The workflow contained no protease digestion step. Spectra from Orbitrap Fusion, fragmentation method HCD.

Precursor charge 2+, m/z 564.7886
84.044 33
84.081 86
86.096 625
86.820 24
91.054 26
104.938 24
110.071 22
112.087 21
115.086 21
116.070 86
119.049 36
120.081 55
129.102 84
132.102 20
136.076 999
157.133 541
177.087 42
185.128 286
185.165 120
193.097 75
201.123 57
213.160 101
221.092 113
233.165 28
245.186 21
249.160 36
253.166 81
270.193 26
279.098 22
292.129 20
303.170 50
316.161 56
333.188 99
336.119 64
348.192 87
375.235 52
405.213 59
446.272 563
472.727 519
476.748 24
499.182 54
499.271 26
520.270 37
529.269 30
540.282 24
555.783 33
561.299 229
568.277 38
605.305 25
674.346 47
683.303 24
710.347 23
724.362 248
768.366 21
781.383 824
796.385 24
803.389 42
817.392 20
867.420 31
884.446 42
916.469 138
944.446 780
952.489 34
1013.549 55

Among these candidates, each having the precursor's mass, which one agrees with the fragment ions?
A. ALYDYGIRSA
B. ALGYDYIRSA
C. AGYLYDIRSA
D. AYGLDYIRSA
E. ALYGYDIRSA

Option E.

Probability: 0.99
Matched peaks: {"y2": 177.087, "y3": 333.188, "y4": 446.272, "y5": 561.299, "y6": 724.362, "y7": 781.383, "y8": 944.446, "y8^2": 472.727, "y9^2": 529.269, "b2": 185.128, "b3": 348.192, "b4": 405.213, "b5": 568.277, "b6": 683.303, "b7": 796.385, "b8": 952.489, "b8^2": 476.748, "y3-NH3": 316.161, "a2": 157.133, "a5": 540.282, "precursor-H2O^2": 555.783, "YG-CO internal": 193.097, "YG internal": 221.092, "IR internal": 270.193, "YD internal": 279.098, "GYD internal": 336.119, "YGYD internal": 499.182, "L/I immonium": 86.096, "R-NH3 immonium": 112.087, "Y immonium": 136.076}